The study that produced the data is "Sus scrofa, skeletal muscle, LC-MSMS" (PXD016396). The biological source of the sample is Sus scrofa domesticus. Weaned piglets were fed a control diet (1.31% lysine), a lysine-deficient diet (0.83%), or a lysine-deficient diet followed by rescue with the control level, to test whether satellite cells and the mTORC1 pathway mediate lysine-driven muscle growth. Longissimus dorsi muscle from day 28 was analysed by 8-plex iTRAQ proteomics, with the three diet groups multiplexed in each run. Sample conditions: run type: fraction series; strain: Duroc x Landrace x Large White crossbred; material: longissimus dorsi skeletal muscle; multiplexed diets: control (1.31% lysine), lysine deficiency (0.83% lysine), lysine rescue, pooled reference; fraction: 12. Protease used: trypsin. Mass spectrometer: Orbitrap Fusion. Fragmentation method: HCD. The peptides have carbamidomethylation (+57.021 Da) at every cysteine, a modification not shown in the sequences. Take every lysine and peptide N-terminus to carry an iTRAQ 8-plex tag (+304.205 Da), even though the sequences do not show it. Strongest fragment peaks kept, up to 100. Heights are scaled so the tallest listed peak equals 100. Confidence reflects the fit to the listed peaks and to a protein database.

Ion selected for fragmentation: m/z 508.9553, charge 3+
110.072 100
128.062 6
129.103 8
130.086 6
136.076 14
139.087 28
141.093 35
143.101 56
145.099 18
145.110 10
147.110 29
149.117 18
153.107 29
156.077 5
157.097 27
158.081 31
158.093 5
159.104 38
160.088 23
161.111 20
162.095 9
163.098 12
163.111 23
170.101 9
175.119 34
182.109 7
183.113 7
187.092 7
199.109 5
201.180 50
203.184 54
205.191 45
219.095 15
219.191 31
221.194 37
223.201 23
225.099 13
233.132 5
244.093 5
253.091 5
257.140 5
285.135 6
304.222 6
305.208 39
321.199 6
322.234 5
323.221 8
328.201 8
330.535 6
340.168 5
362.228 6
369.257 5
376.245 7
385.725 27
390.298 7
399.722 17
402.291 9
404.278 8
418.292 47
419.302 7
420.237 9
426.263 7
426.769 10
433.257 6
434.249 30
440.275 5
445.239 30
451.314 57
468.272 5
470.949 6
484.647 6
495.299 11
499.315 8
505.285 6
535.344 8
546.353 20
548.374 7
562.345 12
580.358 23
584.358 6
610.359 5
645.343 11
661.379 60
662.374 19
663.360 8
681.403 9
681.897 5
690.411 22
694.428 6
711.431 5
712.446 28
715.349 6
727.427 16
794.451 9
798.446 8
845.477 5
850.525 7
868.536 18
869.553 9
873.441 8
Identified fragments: 110.07 is immonium H; 390.30 is a1; 399.72 is b4^2; 418.29 is b1; 451.31 is y1; 546.35 is b2; 562.35 is y2-H2O; 580.36 is y2; 661.38 is b3; 727.43 is y3
Putative IDs:
  IQDHFEK, 0.99
Mods: only the fixed ones | Calculated monoisotopic mass: 1523.8558 Da | Precursor mass error: -7.6 ppm | Explained intensity: 21% | Neutral mass: 1523.844 Da